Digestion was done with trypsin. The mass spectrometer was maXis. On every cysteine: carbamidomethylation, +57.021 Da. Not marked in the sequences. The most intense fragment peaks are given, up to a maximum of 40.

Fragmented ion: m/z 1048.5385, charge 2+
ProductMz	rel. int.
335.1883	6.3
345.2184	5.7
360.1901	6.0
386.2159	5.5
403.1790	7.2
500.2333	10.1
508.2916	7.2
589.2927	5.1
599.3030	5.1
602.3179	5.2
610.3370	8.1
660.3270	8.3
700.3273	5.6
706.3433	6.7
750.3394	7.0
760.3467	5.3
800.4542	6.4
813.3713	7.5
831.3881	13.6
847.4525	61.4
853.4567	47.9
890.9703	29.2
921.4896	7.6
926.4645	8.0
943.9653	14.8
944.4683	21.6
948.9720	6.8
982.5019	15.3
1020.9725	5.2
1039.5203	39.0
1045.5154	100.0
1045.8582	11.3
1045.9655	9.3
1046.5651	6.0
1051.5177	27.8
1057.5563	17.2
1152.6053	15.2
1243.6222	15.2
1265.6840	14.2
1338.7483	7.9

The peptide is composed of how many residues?
19 residues in total.

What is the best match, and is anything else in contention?
SLDSPPYAILGEPFTYAVR
Est. probability: 0.99
Other contenders: -

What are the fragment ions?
{"345.2184": "y3", "403.1790": "b4", "500.2333": "b5", "508.2916": "y4", "760.3467": "b7", "813.3713": "b8-H2O", "831.3881": "b8", "847.4525": "y15^2", "853.4567": "y7", "890.9703": "y16^2", "926.4645": "b9-H2O", "944.4683": "b9", "982.5019": "y8", "1039.5203": "y9", "1057.5563": "b10", "1152.6053": "y10", "1243.6222": "b12", "1265.6840": "y11"}

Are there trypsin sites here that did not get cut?
Missed cleavages: none.

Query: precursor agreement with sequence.
Calculated m/z: 1048.5386; error: -0.1 ppm.

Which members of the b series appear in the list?
b4, b5, b7, b8, b9, b10 and b12.

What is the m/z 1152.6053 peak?
It is y10 at m/z 1152.6053: the last 10 residues (LGEPFTYAVR), charge 1+.